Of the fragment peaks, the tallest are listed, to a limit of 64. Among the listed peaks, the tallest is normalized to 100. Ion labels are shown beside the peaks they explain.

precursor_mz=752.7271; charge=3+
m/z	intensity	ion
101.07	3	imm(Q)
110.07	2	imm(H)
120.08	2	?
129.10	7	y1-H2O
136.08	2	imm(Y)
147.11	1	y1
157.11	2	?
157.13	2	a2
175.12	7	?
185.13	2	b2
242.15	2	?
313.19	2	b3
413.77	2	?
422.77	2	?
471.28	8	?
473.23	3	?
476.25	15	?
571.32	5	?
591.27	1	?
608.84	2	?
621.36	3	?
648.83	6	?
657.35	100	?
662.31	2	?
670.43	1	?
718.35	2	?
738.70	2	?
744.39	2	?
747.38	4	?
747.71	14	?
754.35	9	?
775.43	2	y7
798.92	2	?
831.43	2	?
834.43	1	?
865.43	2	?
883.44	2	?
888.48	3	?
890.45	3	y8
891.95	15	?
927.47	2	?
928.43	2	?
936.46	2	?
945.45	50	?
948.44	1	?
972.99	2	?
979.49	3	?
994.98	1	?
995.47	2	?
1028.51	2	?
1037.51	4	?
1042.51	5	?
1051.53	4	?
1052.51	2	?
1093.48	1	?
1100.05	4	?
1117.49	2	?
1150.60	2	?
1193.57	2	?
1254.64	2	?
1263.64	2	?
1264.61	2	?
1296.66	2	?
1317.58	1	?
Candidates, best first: {"LAQVALHYGANDLDGTIVEEK": "90%"}
Precursor error: +7.1 ppm
Intensity explained: 7%
Bond coverage: 5 of 20
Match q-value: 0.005
Protein match: Aminodeoxyfutalosine synthase (mqnE, Q727U8)
Precursor neutral mass: 2255.159 Da
Likely also present: RISLSLRDAEGDPWADATER, 3+, precursor 753.38. Ions: 175.12 is y1; 476.25 is y4; 591.27 is y5; 662.31 is y6; 670.43 is b6; 945.45 is y8; 1117.49 is y10; 1317.58 is y12

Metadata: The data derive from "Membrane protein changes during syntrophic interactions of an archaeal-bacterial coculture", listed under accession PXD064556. Organisms in this study: Nitratidesulfovibrio vulgaris str. Hildenborough and Methanococcus maripaludis S2. Recorded for this sample: material: whole cells; medium: CCMA medium, anaerobic, 37 °C; time: stationary phase. The peptides come from proteins digested with trypsin. Instrument and fragmentation method: Orbitrap Exploris 480, HCD.